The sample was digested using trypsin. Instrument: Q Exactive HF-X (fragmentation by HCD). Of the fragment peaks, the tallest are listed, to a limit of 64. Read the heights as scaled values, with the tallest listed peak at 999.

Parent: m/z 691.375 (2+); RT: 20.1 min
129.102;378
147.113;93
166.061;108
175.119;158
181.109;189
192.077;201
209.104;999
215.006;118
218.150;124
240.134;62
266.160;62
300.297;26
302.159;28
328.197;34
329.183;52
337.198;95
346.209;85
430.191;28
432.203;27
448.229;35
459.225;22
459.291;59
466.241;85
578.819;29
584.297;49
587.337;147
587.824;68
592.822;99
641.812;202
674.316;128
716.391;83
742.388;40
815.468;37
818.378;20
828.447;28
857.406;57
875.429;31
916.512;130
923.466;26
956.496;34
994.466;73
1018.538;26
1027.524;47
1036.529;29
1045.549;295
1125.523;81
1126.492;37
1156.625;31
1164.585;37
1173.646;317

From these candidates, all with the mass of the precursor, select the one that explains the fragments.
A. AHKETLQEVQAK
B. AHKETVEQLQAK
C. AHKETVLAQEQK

AHKETVEQLQAK, choice B. A count of matched b and y ions gives 13 for A, 16 for B and 10 for C.

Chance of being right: 99%
Peak assignments:
- y1-18, 129.102
- y1, 147.113
- a2, 181.109
- b2, 209.104
- y2, 218.150
- int(HK), 266.160
- y3-18, 328.197
- y3-17, 329.183
- b3, 337.198
- y3, 346.209
- b4-18, 448.229
- y4, 459.291
- b4, 466.241
- y10-17^2+, 578.819
- y10^2+, 587.337
- y6, 716.391
- y7, 815.468
- y8, 916.512
- b8, 923.466
- b9-18, 1018.538
- b9, 1036.529
- y9, 1045.549
- y10-17, 1156.625
- b10, 1164.585
- y10, 1173.646